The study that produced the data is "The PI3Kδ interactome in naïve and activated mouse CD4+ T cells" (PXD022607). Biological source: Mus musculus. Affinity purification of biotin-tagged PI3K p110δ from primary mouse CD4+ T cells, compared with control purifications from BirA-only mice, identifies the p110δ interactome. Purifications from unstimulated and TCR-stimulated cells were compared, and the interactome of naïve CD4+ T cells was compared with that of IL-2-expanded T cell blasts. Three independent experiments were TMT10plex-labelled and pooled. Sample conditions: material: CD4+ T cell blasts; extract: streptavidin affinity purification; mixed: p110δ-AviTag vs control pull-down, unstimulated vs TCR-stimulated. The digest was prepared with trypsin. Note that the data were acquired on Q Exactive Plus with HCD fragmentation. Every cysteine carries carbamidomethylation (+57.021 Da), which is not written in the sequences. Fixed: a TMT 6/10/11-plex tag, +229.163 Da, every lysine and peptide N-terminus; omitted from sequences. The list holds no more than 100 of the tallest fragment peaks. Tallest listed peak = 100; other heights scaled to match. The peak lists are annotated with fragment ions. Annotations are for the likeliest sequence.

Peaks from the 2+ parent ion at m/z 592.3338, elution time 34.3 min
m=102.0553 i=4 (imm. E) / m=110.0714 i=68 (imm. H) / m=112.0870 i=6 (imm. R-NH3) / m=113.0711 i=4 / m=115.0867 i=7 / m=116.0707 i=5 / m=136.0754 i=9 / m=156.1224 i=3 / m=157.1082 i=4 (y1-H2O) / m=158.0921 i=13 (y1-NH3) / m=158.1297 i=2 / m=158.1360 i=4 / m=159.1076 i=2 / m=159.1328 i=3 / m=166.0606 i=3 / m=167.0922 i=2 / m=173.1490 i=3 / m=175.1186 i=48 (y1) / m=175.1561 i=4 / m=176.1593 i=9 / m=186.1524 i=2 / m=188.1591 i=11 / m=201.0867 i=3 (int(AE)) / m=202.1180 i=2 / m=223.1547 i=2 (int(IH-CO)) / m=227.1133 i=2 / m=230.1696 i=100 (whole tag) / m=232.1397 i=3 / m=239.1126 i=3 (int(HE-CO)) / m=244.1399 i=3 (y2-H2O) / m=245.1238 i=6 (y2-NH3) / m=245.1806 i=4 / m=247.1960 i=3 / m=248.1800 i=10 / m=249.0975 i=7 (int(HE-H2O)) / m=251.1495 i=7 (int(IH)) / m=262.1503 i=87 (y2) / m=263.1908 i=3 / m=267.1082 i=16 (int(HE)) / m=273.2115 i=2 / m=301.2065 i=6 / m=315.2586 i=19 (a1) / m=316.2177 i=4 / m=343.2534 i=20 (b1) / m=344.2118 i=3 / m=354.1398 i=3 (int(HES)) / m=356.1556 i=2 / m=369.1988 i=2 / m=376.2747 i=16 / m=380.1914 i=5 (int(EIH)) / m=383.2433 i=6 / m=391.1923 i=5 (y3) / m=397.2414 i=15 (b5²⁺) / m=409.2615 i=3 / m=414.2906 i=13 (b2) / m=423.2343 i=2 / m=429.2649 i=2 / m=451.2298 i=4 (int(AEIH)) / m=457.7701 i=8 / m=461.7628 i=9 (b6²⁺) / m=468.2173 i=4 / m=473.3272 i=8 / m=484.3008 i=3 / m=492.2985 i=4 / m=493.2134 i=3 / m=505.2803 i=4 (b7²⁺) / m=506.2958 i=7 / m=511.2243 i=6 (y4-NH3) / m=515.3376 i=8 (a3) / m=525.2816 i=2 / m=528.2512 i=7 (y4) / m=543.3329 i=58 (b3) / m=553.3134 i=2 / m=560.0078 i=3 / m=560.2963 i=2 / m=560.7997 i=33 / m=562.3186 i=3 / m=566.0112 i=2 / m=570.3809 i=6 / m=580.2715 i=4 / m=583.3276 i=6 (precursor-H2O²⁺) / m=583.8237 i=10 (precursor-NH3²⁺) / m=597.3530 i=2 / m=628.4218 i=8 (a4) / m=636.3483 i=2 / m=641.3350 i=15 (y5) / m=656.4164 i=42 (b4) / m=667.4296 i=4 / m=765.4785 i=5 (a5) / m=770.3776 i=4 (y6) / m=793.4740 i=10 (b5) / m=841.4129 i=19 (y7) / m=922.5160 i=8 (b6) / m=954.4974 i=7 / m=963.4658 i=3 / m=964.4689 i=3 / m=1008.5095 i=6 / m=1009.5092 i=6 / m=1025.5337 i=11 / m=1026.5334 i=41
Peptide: IAEIHESR
Estimated confidence: confident, 99%
Mods: only the fixed ones; Chemical formula: C48[13C]4H87N14[15N]O16; Precursor error: -2.5 ppm; Protein match: Phosphatidylinositol 3-kinase regulatory subunit beta (Pik3r2, O08908); Residues: 526-533; Taxon: Mus musculus; Measured neutral mass: 1182.653 Da; Order not shown by the fragments: none